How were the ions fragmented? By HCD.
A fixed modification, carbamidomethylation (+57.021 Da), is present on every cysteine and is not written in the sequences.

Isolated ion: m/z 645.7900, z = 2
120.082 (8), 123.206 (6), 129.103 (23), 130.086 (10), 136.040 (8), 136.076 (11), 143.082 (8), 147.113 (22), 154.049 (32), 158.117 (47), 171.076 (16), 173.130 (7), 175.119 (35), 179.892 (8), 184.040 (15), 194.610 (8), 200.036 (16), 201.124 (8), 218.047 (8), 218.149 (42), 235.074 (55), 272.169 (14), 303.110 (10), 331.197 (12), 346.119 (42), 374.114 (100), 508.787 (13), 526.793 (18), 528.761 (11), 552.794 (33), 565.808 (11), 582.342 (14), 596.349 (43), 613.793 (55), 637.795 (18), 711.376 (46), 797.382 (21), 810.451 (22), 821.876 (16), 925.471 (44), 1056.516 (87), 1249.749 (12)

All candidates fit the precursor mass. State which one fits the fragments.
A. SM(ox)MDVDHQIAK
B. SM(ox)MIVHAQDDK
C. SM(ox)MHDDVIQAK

A; SM(ox)MDVDHQIAK.

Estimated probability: 90%
Annotation:
1056.516	y9
235.074	b2
613.793	precursor-CH4SO 2+
711.376	y6
925.471	y8
596.349	y5
218.149	y2
129.103	y1-H2O
147.113	y1
810.451	y7
171.076	b2-CH4SO
528.761	y9 2+
130.086	y1-NH3
201.124	y2-NH3